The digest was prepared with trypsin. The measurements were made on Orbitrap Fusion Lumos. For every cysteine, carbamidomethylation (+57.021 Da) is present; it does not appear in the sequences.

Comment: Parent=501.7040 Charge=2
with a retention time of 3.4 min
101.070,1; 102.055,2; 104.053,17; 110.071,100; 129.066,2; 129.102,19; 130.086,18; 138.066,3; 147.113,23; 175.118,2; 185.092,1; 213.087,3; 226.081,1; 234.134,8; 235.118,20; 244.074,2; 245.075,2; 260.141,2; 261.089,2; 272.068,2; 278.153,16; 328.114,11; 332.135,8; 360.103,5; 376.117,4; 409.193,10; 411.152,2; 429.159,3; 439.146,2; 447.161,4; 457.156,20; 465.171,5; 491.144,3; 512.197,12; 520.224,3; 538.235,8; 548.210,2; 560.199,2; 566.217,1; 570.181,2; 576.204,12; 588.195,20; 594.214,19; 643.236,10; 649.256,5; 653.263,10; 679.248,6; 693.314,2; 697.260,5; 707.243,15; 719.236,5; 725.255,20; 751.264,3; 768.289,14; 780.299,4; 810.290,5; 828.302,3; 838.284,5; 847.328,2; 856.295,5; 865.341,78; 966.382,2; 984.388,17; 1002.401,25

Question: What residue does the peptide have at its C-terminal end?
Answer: K = lysine.

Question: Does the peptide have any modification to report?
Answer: No modifications to list.

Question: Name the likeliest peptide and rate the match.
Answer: HPDDEMMK
Probability: 0.99
Next best: n/a

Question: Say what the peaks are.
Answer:
102.06 E immonium
104.05 M immonium
110.07 H immonium
129.10 y1-H2O
130.09 y1-NH3
147.11 y1
185.09 int(PD-CO)
213.09 int(PD)
235.12 b2
245.08 int(DE)
260.14 y2-H2O
261.09 int(EM)
278.15 y2
328.11 int(PDD)
332.14 b3-H2O
360.10 int(DDE)
376.12 int(DEM)
409.19 y3
447.16 b4-H2O
457.16 int(PDDE)
465.17 b4
491.14 int(DDEM)
520.22 y4-H2O
538.24 y4
566.22 a5
576.20 b5-H2O
588.20 int(PDDEM)
594.21 b5
653.26 y5
697.26 a6
707.24 b6-H2O
719.24 int(PDDEMM)
725.26 b6
751.26 y6-NH3
768.29 y6
828.30 a7
838.28 b7-H2O
847.33 y7-H2O
856.30 b7
865.34 y7
1002.40 parent

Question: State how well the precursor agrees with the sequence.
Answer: The computed m/z is 501.7046; the error is therefore -1.2 ppm.

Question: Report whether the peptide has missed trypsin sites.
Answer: No missed sites.

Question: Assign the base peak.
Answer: The annotation at m/z 110.071 is H immonium, which stands for the immonium ion of histidine.